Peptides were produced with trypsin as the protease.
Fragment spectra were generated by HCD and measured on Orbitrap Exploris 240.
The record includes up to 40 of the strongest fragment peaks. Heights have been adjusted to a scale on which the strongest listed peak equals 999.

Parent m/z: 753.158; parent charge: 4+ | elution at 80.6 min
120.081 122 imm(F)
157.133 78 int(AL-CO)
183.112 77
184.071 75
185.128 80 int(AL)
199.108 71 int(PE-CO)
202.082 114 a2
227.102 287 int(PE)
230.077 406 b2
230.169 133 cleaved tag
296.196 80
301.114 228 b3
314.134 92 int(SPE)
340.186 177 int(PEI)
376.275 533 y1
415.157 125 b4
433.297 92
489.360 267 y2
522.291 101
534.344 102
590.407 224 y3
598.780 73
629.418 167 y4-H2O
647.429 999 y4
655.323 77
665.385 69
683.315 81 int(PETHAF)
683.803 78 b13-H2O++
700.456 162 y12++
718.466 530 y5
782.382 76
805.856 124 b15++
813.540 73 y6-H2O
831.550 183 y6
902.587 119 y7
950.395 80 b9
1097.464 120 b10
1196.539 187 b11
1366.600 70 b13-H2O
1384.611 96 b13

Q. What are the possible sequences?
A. NDANPETHAFVTSPEIVTALAIAGTLK(+229.16)
ID confidence: 99%

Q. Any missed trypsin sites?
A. None were missed.

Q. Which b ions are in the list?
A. b2, b3, b4, b9, b10, b11, b13 and b15.

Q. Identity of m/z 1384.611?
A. At m/z 1384.611: b13, corresponding to the first 13 residues (NDANPETHAFVTS), charge 1+.